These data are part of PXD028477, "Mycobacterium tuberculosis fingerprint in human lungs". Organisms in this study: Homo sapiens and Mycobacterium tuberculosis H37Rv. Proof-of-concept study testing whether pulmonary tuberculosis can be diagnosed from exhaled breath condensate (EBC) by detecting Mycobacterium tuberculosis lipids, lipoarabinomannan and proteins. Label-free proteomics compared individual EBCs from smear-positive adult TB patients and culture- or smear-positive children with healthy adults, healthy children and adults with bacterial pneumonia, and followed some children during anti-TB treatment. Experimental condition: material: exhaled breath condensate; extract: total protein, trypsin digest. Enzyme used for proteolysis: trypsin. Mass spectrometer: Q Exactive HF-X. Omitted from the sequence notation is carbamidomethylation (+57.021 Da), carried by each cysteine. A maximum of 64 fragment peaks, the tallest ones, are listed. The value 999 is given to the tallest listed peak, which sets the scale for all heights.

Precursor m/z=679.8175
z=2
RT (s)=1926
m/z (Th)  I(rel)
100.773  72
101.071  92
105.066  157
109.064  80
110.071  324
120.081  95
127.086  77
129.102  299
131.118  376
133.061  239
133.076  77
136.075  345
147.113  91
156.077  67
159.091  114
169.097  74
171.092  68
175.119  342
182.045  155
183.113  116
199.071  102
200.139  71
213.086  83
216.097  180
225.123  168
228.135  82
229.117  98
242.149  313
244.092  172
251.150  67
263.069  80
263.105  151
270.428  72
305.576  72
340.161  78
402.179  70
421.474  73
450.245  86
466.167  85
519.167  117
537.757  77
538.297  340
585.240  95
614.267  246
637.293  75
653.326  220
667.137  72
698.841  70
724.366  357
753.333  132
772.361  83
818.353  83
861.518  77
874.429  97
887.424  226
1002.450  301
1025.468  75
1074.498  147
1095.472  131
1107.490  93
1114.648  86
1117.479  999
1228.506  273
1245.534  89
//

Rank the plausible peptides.
LQDDYADTYVR
Chance of being right: 99%

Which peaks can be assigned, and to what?
101.071 imm(Q), 136.075 imm(Y), 175.119 y1, 216.097 internal QD-28, 225.123 b2-17, 242.149 b2, 244.092 internal QD, 538.297 y4, 614.267 y10-18^2+, 653.326 y5, 724.366 y6, 887.424 y7, 1002.450 y8, 1117.479 y9, 1228.506 y10-17, 1245.534 y10